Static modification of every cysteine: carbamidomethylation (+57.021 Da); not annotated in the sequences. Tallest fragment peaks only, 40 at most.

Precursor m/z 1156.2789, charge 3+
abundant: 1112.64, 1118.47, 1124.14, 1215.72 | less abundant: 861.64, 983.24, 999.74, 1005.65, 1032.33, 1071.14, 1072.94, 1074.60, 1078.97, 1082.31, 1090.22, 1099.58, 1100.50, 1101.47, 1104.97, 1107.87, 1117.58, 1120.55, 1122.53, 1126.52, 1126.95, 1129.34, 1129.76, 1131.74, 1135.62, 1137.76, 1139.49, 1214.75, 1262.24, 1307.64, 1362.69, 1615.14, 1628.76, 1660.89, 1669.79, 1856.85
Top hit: EGDAIKEGQVIGYLHQLGTELPVTSDVAGEVLK picked at isotope +1
P(correct): 50%
Alternative assignments: EGDAIKEGQVIGYLHQ[+0.9840]LGTELPVTSDVAGEVLK, probability 10%
Neutral mass: 3465.815 Da (M+1 peak)
Fragment assignments under the best match:
1214.75	y12+
1005.65	b19++
1126.95	b21++
1117.58	y11+
1362.69	y26++
1032.33	y29+++
1122.53	b11-H2O+

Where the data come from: The specimen is from Arabidopsis thaliana. Sample details: strain: Col-0; material: seedlings; time: 12 days growth; extract: Strep-Tactin affinity purification of TST-AGO1 complexes. Digestion was done with trypsin. The spectra come from Orbitrap Fusion, and fragmentation was by CID. Expect fragment mass errors of up to 0.5 m/z.